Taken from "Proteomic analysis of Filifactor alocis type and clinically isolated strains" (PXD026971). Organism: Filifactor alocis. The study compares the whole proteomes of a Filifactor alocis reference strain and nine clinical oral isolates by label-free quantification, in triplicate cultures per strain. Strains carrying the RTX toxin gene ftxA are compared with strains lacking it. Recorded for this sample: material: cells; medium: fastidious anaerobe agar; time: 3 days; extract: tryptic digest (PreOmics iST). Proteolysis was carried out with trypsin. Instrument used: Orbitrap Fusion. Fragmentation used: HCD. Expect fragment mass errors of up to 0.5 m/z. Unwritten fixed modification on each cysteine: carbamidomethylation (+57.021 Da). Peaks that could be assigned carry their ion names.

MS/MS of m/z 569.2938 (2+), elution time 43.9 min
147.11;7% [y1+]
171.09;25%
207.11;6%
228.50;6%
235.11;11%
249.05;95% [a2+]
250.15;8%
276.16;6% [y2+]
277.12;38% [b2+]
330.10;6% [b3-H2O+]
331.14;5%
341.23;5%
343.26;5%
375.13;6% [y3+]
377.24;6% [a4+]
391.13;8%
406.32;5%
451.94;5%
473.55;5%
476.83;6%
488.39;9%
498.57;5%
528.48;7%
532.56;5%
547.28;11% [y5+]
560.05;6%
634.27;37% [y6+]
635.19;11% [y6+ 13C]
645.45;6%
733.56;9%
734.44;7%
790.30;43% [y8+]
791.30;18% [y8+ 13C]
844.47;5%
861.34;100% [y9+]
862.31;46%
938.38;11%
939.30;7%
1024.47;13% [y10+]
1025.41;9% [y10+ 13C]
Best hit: LYAGVSGDVEK [almost certain]
PTMs: none | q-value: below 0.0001 | From protein: Dinitrogenase iron-molybdenum cofactor (HMPREF0389_00574, D6GSL6) | Protein positions: 201-211